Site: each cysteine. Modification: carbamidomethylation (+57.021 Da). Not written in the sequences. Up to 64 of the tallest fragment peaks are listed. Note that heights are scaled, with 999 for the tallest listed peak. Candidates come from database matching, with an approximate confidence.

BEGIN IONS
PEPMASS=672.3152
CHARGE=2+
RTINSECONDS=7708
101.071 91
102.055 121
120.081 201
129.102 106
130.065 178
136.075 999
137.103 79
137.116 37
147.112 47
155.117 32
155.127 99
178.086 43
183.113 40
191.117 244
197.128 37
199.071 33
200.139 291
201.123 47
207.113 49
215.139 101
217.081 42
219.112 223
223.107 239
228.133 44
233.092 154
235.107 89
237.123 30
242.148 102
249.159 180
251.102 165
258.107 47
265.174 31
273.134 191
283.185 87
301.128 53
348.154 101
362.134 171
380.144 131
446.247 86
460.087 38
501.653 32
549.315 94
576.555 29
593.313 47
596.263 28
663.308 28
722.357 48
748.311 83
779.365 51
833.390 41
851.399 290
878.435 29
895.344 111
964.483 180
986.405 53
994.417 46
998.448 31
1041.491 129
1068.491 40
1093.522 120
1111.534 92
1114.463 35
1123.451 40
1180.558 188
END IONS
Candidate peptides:
1) YSQ[+0.9840]IEEFDLAK, very likely
Mods: deamidation on Q3; Calculated monoisotopic mass: 1342.6293 Da; Precursor mass error: -10.0 ppm; Bond coverage: 8 of 10
Annotated peaks:
147.112,y1
446.247,y4
593.313,y5
722.357,y6
851.399,y7
964.483,y8
1093.522,y9
1180.558,y10
251.102,b2
380.144,b3
129.102,y1-H2O
200.139,y2-H2O
201.123,y2-NH3
833.390,y7-H2O
233.092,b2-H2O
362.134,b3-H2O
223.107,a2
663.308,parent-H2O²⁺
199.071,SQ[+0.9840]-H2O internal
217.081,SQ[+0.9840] internal
102.055,imm. E
120.081,imm. F
136.075,imm. Y

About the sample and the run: The analysed material came from Homo sapiens. Dissociation method: HCD.